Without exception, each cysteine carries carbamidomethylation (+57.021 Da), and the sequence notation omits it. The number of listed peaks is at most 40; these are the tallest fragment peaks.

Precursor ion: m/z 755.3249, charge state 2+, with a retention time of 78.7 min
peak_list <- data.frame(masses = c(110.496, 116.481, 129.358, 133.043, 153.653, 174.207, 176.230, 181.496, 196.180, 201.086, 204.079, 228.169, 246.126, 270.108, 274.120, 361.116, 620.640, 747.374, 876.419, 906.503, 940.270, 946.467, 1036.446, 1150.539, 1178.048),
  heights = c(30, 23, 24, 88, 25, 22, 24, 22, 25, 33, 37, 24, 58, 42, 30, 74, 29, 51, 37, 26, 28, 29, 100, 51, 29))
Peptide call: AECLCEEGWSLR [90%]
Modified residues: only the fixed ones
Molecular formula: C62H96N18O22S2
Calculated monoisotopic mass: 1508.6388 Da
Share of listed intensity explained: 40%
Cleavages seen: 5 of 11
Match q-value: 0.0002
Species: Sparus aurata
Order not shown by the fragments: A1-E2, E7-R12
Peak identities: 133.043 is Imm-C(cam), 201.086 is b2, 361.116 is b3, 747.374 is y6, 876.419 is y7, 1036.446 is y8

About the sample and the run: This one is from Sparus aurata. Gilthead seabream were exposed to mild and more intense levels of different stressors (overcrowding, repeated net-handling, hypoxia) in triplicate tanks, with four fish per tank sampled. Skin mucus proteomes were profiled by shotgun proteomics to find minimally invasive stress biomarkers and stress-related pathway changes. The sample: material: skin mucus; treatment: hypoxia. Digestion enzyme: trypsin. Recorded on Q Exactive.